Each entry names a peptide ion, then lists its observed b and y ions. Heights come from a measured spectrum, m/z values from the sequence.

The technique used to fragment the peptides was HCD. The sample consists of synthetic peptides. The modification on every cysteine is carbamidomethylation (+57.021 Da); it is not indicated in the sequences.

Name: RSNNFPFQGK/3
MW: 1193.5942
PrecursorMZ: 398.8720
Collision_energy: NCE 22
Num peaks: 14
147.113 2 y1
204.134 2 y2
236.617 5 b4^2
244.140 1 b2
288.661 13 y5^2
310.151 1 b5^2
332.193 5 y3
358.183 12 b3
362.195 2 y6^2
472.226 100 b4
479.261 12 y4
576.314 85 y5
619.295 7 b5
723.382 2 y6

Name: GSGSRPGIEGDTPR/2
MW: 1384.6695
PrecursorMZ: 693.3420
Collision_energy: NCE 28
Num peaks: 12
175.119 7 y1
272.172 8 y2
373.219 90 y3
445.215 19 b5
471.238 2 y9^2
545.268 14 y5
621.315 2 y12^2
674.310 4 y6
841.416 14 b9
941.469 28 y9
1013.465 100 b11
1114.512 13 b12

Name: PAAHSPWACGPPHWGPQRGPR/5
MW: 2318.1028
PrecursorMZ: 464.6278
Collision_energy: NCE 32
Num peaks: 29
165.100 4 y3^2
169.097 17 b2
175.119 25 y1
189.100 17 b4^2
232.616 15 b5^2
240.134 24 b3
272.172 17 y2
329.193 7 y3
364.193 12 y9^3
374.182 12 b7^2
377.193 24 b4
384.217 20 y7^2
428.895 23 y11^3
447.902 14 y12^3
464.225 25 b5
477.257 61 y8^2
501.246 24 y13^3
518.227 12 b10^2
518.235 12 b14^3
524.925 29 y14^3
545.786 31 y9^2
594.313 85 y10^2
619.302 23 y16^3
642.839 49 y11^2
671.350 100 y12^2
751.365 56 y13^2
786.884 47 y14^2
818.394 15 b8
879.923 11 y15^2